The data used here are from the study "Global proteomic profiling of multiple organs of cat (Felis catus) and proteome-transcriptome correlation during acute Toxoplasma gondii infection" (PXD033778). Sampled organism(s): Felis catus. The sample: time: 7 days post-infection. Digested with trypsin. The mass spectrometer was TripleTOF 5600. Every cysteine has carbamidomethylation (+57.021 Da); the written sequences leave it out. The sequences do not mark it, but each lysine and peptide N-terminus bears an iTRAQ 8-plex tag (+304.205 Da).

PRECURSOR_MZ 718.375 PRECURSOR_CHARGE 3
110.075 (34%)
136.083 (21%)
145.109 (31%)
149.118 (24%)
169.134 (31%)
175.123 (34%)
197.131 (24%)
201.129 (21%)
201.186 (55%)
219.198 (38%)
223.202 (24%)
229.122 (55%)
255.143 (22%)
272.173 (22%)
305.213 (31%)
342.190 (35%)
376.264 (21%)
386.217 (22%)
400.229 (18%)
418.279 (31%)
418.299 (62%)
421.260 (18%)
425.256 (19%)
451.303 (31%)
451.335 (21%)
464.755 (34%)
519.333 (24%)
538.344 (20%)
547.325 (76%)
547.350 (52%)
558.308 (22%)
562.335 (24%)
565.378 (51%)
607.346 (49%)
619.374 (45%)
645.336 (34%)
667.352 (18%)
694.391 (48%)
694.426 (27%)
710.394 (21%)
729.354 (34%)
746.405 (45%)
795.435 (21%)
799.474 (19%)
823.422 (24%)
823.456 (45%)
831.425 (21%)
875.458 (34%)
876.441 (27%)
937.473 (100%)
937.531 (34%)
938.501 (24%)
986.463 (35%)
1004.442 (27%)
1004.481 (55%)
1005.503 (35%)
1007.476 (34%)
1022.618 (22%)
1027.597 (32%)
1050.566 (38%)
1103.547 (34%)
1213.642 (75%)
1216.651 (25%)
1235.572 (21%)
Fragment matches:
ion	m/z
y1 +R	175.12
y3 +FV	421.26
y4 +H	558.31
y5 +S	645.34
y6 +T	746.41
y7 +E	875.46
y8 +E	1004.48
y9 +V	1103.55
y10 +L	1216.65
b1 +L	418.30
b2 +E	547.35
b4 +FE	823.46
b6 +NL	1050.57
y6-17	729.35
y8-18	986.46
whole tag	305.21
Top candidate: LEFENLVEETSHFVR
Match confidence: 99%
Other possibilities: none
Formula: C90[13C]7H149N24[15N]O30; Share of listed intensity explained: 28%; Cleavages seen: 12 of 14; Source protein: Glypican 6 (GPC6, A0ABI7XPB5); Protein's organism: Felis catus; Observed mass: 2152.103 Da; Stretches of unproven order: F3-E4, F13-V14